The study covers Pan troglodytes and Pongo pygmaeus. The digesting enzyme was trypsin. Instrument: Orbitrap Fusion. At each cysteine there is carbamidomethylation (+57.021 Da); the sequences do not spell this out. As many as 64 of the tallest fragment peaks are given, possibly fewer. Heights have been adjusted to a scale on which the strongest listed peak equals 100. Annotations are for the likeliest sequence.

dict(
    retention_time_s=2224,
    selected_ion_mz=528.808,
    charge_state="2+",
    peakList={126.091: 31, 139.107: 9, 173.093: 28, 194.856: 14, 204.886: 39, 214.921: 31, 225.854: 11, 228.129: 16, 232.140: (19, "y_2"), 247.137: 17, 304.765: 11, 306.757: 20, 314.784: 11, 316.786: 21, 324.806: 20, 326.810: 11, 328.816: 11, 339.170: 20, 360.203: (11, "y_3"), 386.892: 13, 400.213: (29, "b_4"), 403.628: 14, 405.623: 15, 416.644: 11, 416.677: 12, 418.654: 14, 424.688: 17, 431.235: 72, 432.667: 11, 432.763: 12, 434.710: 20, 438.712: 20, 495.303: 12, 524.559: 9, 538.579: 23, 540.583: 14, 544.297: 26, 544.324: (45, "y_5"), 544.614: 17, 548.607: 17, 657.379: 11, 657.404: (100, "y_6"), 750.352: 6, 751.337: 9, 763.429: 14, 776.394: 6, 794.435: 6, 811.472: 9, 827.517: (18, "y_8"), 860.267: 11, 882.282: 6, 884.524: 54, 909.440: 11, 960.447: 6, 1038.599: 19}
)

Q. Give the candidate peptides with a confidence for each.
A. QTIGLALQGR
ID confidence: 0.95